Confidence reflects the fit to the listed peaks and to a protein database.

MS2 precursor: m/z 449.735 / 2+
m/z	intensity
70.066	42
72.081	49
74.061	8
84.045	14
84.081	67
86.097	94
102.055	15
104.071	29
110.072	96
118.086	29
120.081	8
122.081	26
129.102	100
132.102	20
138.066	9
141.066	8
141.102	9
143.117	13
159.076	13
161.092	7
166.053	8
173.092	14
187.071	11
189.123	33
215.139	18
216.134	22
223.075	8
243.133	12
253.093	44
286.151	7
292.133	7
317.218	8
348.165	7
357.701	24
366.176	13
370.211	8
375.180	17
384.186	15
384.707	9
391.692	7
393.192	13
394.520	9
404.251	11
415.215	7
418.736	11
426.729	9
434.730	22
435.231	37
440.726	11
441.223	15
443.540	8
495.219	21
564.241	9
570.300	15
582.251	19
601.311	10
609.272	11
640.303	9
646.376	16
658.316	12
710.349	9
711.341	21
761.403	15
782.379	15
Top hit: HDIESKGL (0.95)
Modified residues: none
Monoisotopic mass: 897.4556 Da
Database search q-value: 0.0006
Observed mass: 897.455 Da
Order not fixed by the main ion series: none
Peak assignments: 84.045: imm E-H2O; 84.081: imm K-NH3; 86.097: imm L/I; 102.055: imm E; 110.072: imm H; 132.102: y1; 189.123: y2; 253.093: b2; 317.218: y3; 348.165: b3-H2O; 366.176: b3; 375.180: b7-H2O++; 384.186: b7++; 404.251: y4; 440.726: precursor-H2O++; 441.223: precursor-NH3++; 495.219: b4; 564.241: b5-H2O; 582.251: b5; 646.376: y6; 710.349: b6; 761.403: y7

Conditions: Derived from Homo sapiens. The sample: strain: HMy2.C1R transfected with HLA-B*40:02; material: B lymphoblastoid cells; extract: HLA class I-bound peptides (W6/32 immunoaffinity, acid elution). Proteolytic digestion was not part of the sample preparation. Instrument: Q Exactive (fragmentation by HCD).